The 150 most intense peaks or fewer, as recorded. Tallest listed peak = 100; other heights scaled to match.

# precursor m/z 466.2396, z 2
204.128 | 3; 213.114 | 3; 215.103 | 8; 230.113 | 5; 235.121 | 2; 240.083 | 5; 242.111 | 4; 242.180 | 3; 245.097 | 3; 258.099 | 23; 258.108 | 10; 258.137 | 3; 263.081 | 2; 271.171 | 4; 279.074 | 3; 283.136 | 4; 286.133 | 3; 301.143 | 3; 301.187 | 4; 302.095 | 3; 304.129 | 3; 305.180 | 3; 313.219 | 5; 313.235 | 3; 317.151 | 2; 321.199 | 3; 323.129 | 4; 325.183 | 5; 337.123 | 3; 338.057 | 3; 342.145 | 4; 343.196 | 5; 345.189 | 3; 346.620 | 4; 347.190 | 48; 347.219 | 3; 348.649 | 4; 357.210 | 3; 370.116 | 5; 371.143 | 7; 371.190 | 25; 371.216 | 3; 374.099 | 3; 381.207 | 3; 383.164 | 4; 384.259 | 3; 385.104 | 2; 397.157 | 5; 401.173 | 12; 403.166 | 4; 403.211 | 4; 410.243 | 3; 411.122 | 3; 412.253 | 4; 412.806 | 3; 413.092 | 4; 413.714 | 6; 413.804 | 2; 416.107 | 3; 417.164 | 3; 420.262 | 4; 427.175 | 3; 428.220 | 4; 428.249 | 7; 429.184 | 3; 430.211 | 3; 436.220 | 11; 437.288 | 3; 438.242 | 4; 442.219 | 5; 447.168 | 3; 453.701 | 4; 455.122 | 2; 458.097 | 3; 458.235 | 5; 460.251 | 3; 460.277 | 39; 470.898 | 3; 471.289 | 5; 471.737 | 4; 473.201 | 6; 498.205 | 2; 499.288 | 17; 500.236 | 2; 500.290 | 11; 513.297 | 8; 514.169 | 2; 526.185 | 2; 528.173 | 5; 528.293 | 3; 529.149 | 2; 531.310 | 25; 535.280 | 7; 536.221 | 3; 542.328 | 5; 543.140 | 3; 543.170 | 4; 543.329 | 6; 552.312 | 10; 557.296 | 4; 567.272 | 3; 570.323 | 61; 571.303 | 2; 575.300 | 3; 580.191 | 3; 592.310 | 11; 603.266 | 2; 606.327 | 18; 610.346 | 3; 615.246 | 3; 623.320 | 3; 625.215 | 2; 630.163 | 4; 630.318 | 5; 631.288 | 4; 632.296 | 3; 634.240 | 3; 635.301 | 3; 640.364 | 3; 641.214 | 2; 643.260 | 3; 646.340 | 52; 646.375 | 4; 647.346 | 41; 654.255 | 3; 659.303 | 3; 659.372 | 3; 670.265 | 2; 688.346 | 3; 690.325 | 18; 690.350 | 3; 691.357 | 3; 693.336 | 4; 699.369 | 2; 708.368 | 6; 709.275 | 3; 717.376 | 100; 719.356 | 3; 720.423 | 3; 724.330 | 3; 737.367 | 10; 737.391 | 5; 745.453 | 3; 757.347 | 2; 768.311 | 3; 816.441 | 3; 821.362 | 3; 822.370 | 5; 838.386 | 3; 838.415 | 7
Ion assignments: 717.376 y7+, 646.340 y6+, 347.190 y3+, 647.346 y6+ M+1, 460.277 y4+, 371.190 internal ADAI, 531.310 y5+, 401.173 b4+, 258.108 internal ADA, 215.103 b2+, 513.297 y5-H2O+, 428.249 internal DAIK, 384.259 internal AIKA, 567.272 b6-H2O+, 816.441 y8+, 699.369 y7-H2O+
Peptide call: DVADAIKAE (confident, 98%)
Calculated mass: 930.4658 Da
Share of listed intensity explained: 38%
Cleavages seen: 6 of 8
Protein match: Large ribosomal subunit protein bL9 (rplI, B8GVN4)
Location: 97-105
Termini: one end was not made by the enzyme
Residues the ladder does not order: K7-E9

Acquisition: The sample material stems from Caulobacter vibrioides NA1000. The sample: strain: NA1000; medium: PYE. Digest: trypsin. MS instrument: timsTOF Pro.